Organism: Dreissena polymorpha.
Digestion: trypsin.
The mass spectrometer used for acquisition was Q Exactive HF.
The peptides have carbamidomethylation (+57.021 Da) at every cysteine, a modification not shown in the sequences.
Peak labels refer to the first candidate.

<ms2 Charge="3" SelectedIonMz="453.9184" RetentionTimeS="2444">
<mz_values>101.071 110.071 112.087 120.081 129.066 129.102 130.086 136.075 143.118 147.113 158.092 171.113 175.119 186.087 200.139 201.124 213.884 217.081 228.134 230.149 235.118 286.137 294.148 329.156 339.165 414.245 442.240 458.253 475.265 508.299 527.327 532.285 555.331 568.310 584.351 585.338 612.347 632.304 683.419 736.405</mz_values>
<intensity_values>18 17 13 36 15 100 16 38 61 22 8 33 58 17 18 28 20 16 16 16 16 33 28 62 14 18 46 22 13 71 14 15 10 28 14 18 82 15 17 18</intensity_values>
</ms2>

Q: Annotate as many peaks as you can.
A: Imm-Q = 101.071, Imm-R-NH3 = 112.087, y1-H2O = 129.102, y1-NH3 = 130.086, y1 = 147.113, y2-CH4SO = 230.149, y2 = 294.148, b3 = 329.156, a4 = 414.245, b4 = 442.240, a6 = 584.351, y5-CH4SO = 585.338, b6 = 612.347, y5-NH3 = 632.304

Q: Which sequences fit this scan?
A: GRDLIGVQNLM[Oxidation]K [high]

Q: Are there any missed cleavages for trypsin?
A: 1, on the C-terminal side of R2.

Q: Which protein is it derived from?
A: SH3 domain-containing protein (DPMN_194384, A0A9D3XYY4), residues 424 to 435; it is shared, with other genes numbering 1.

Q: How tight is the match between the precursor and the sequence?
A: Error -0.5 ppm vs. calculated m/z 453.9186.

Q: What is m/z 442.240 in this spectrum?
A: m/z 442.240 is b4: the first 4 residues (GRDL), charge 1+.